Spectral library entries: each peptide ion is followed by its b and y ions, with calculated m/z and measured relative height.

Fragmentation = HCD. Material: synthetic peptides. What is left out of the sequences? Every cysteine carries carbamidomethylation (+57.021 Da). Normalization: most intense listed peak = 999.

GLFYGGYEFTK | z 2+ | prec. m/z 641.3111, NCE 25
147.113	30	y1
171.113	110	b2
248.160	40	y2
318.181	390	b3
395.229	50	y3
481.245	30	b4
482.724	50	y8(2+)
524.271	30	y4
538.266	20	b5
556.258	240	y9(2+)
687.335	40	y5
744.356	150	y6
801.378	999	y7
964.441	749	y8
1111.510	290	y9

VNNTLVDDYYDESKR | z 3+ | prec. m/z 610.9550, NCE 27
175.119	90	y1
214.119	440	b2
260.148	10	y4(2+)
303.214	20	y2
317.661	30	y5(2+)
328.162	90	b3
390.246	70	y3
399.193	80	y6(2+)
429.209	70	b4
480.725	170	y7(2+)
519.289	140	y4
538.238	150	y8(2+)
542.293	40	b5
595.752	490	y9(2+)
634.315	280	y5
645.286	959	y10(2+)
701.828	929	y11(2+)
752.352	559	y12(2+)
797.379	290	y6
809.373	999	y13(2+)
866.395	639	y14(2+)
960.442	180	y7
1075.469	140	y8
1190.496	460	y9
1289.564	260	y10
1402.649	90	y11

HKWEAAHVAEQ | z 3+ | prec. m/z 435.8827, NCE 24
147.076	380	y1
266.161	90	b2
276.119	30	y2
291.145	10	b4(2+)
326.664	10	b5(2+)
347.156	10	y3
430.712	539	b7(2+)
452.240	20	b3
480.246	460	b8(2+)
515.765	559	b9(2+)
580.286	999	b10(2+)
581.283	130	b4
723.357	30	b6
725.358	10	y7
860.416	20	b7

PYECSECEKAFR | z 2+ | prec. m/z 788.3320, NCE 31
175.119	440	y1
261.123	849	b2
322.187	210	y2
390.166	490	b3
393.224	380	y3
513.737	50	y8(2+)
521.319	260	y4
550.197	160	b4
593.753	270	y9(2+)
650.362	180	y5
658.274	749	y10(2+)
739.806	999	y11(2+)
810.393	420	y6
926.302	30	b7
939.435	300	y7
1026.467	659	y8
1055.344	30	b8
1183.439	60	b9
1186.498	769	y9
1254.477	50	b10
1315.541	929	y10
1401.545	90	b11
1478.604	300	y11

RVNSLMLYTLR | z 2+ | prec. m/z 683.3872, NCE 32
175.119	999	y1
288.203	40	y2
389.251	30	y3
407.734	30	b7(2+)
489.265	40	b8(2+)
539.789	110	b9(2+)
552.314	50	y4
665.398	60	y5
701.376	320	b6
796.439	310	y6
814.460	450	b7
909.523	240	y7
977.524	310	b8
996.555	130	y8
1078.571	260	b9
1110.598	270	y9
1191.655	240	b10
1209.666	529	y10

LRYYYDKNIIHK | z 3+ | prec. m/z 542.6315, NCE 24
147.113	260	y1
270.192	20	b2
284.172	160	y2
312.695	80	y5(2+)
376.742	320	y6(2+)
397.256	110	y3
433.256	30	b3
434.256	70	y7(2+)
437.708	30	b6(2+)
501.756	60	b7(2+)
510.340	110	y4
558.777	150	b8(2+)
596.319	130	b4
597.319	40	y9(2+)
615.319	160	b9(2+)
624.383	410	y5
671.861	170	b10(2+)
678.851	50	y10(2+)
740.391	999	b11(2+)
759.382	160	b5
867.505	40	y7
874.409	589	b6
1002.504	140	b7